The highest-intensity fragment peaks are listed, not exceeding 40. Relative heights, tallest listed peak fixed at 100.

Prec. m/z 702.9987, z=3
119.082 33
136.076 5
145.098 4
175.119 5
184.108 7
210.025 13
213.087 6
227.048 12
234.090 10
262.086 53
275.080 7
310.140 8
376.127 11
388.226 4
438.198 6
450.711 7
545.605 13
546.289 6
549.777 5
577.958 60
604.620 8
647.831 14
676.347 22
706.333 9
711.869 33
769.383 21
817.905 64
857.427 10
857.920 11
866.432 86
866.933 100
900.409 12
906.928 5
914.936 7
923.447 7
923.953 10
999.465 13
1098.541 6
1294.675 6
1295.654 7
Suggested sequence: TC[Carbamidomethyl]NPPDAGPVVVH[Carbamidomethyl]C[Carbamidomethyl]SAGVGR
Certainty: probable, 90%
PTMs: carbamidomethylation on C2, carbamidomethylation on H13 and carbamidomethylation on C14; Precursor error: +0.4 ppm; Cleavages seen: 14 of 19; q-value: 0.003; Order not fixed by the main ion series: T1-C2, P9-V10, S15-A16, G17-G19
Annotated peaks:
| m/z | ion |
|---|---|
| 175.119 | y1 |
| 213.087 | internal PD |
| 234.090 | a2 |
| 262.086 | b2 |
| 275.080 | internal C[Carbamidomethyl]N |
| 310.140 | internal PPD |
| 376.127 | b3 |
| 388.226 | y4 |
| 438.198 | internal PPDAG |
| 450.711 | y8²⁺ |
| 546.289 | y6 |
| 549.777 | y10²⁺ |
| 577.958 | y17³⁺ |
| 647.831 | y12²⁺ |
| 676.347 | y13²⁺ |
| 706.333 | y7 |
| 711.869 | y14²⁺ |
| 769.383 | y15²⁺ |
| 817.905 | y16²⁺ |
| 857.427 | y17-H2O²⁺ |
| 857.920 | y17-NH3²⁺ |
| 866.432 | y17²⁺ |
| 866.933 | y17²⁺ isotope |
| 900.409 | y8 |
| 914.936 | y18-NH3²⁺ |
| 923.447 | y18²⁺ |
| 923.953 | y18²⁺ isotope |
| 999.465 | y9 |
| 1098.541 | y10 |
| 1294.675 | y12 |

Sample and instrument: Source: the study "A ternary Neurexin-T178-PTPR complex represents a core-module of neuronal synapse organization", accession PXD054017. Organisms in this study: Mus musculus and Rattus norvegicus. Protein cleavage by trypsin.